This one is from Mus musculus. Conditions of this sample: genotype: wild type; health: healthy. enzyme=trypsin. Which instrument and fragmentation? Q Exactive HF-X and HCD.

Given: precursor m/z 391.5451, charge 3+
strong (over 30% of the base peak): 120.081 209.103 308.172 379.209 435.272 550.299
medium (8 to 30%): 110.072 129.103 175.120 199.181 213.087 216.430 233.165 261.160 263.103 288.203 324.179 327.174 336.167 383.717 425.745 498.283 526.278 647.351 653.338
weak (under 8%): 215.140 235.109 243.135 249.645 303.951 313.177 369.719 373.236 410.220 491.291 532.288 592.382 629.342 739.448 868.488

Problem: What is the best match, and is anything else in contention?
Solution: AHVAFPDFLR (99%)

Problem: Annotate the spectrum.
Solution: 175.120 y1, 288.203 y2, 435.272 y3, 550.299 y4, 647.351 y5, 324.179 y5 2+, 209.103 b2, 308.172 b3, 379.209 b4, 526.278 b5, 532.288 y4-H2O, 629.342 y5-H2O, 498.283 a5, 213.087 internal-PD, 233.165 internal-FL-CO, 235.109 internal-DF-CO, 261.160 internal-FL, 263.103 internal-DF, 110.072 imm(H), 120.081 imm(F)